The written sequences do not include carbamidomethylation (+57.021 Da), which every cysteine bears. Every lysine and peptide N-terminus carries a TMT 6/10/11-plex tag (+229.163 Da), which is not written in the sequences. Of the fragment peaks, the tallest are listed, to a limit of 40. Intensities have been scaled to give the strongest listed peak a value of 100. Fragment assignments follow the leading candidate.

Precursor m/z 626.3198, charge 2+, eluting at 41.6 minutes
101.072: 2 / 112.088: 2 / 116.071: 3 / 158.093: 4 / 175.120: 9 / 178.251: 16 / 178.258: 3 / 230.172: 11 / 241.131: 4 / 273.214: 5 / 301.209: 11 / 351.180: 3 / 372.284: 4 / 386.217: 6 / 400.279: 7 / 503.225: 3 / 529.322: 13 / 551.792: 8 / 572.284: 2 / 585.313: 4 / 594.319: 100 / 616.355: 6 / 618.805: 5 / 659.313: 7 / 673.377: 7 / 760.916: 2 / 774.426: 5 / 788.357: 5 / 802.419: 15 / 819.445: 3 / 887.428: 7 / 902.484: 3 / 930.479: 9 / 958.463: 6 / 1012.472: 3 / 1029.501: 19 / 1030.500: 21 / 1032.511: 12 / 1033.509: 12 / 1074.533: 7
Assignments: 101.072: immonium Q, 112.088: immonium R-17, 158.093: y(1)-17, 175.120: y(1), 230.172: tag ion, 273.214: a(1), 301.209: b(1), 372.284: a(2), 386.217: y(3)-64, 400.279: b(2), 529.322: b(3), 572.284: y(5)-64, 594.319: prec-64(2+), 616.355: b(4), 659.313: y(6)-64, 673.377: b(5), 774.426: a(6), 788.357: y(7)-64, 802.419: b(6), 887.428: y(8)-64, 902.484: a(7), 930.479: b(7)
Candidate peptides: {"AVESGEQM(ox)R": "firm, 99%"}
Mods: oxidation on M8; Chemical formula: C47[13C]4H87N14[15N]O19S; Calculated monoisotopic mass: 1250.6128 Da; Mass error: +9.8 ppm; Protein match: Phospho-2-dehydro-3-deoxyheptonate aldolase (Dhaf_1152, B8G0Z6); Taxon: Desulfitobacterium hafniense; Termini: one end was not made by the enzyme

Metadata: The analysed material came from Desulfitobacterium hafniense DCB-2. Conditions of this sample: strain: DCB-2; material: cells; extract: OFF-Gel peptide fraction; fraction: 02. Enzymatic digestion was performed using trypsin. Acquired on Orbitrap Fusion Lumos with HCD.